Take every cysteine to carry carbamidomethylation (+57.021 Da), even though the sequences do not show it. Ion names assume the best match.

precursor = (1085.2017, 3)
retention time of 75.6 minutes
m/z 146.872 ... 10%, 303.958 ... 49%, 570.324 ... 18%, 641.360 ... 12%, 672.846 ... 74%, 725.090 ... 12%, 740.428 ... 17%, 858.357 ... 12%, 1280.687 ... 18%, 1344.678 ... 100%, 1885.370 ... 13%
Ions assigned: 570.324 [b5]; 641.360 [b6]; 672.846 [y12++]; 740.428 [b7]; 1280.687 [y12-CH4SO]; 1344.678 [y12]
Possible peptides:
  NITQIAVVM[+15.9949]GSCTAGGAYVPAM[+15.9949]ADENIIVQK | about even

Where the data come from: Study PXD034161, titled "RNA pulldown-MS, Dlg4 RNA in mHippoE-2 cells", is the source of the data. Sample source (organism): Mus musculus. Experimental condition: strain: mHippoE-2; material: hippocampal cell line lysate; extract: RNA pulldown, streptavidin-agarose, biotin elution. Enzymatic digestion was performed using trypsin. Instrument: Q Exactive HF.